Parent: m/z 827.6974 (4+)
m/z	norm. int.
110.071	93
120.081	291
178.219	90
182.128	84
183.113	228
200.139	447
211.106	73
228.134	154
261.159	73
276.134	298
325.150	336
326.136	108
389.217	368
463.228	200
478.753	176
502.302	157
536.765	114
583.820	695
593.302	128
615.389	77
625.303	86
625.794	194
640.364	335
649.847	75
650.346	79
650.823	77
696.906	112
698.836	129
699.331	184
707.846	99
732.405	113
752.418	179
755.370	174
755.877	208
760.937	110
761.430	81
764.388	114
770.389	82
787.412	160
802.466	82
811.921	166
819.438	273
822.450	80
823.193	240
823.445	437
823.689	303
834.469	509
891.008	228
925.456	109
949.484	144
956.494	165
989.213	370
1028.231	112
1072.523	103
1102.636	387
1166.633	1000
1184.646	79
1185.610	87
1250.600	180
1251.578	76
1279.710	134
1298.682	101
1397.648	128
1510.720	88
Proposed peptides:
1. QVDPPLHGPPNDFLIFQIIPLHSLSIM[Oxidation]PR (99%)
Modified residues: oxidation on M27 | Monoisotopic mass: 3306.7587 Da | Precursor mass error: +0.5 ppm | Intensity explained: 85% | Cleavages seen: 14 of 28 | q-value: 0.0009 | Measured neutral mass: 3306.760 Da | Order not shown by the fragments: Q1-V2, P4-L6, G8-F13, P20-L21, L24-R29
Annotation:
ion	m/z
y6	732.405
y7	819.438
y8	956.494
y8++	478.753
y10	1166.633
y10++	583.820
y11	1279.710
y11++	640.364
y12++	696.906
y13++	760.937
y14++	834.469
y15++	891.008
y26+++	989.213
b2	228.134
b6	650.346
b7	787.412
b13++	707.846
b14++	764.388
y10-CH4SO	1102.636
y13-NH3++	752.418
y14-CH4SO++	802.466
b2-NH3	211.106
b3-H2O	325.150
b3-NH3	326.136
b7-NH3	770.389
b12-NH3	1250.600
b12-H2O++	625.303
b12-NH3++	625.794
b13-NH3	1397.648
b13-H2O++	698.836
b13-NH3++	699.331
b14-NH3	1510.720
b14-H2O++	755.370
b14-NH3++	755.877
b15-H2O++	811.921
b17-H2O++	949.484
a2	200.139
precursor-H2O++++	823.193
precursor-NH3++++	823.445
internal FL	261.159
internal FQ	276.134
internal IFQ	389.217
internal LIFQ	502.302
imm(H)	110.071
imm(F)	120.081
y13++ iso1	761.430
precursor-NH3++++ iso1	823.689

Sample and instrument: Experimental condition: run type: standard; material: synthetic tryptic peptide pool. Spectra were recorded on Orbitrap Fusion ETD using HCD fragmentation. The peptides are synthetic standards.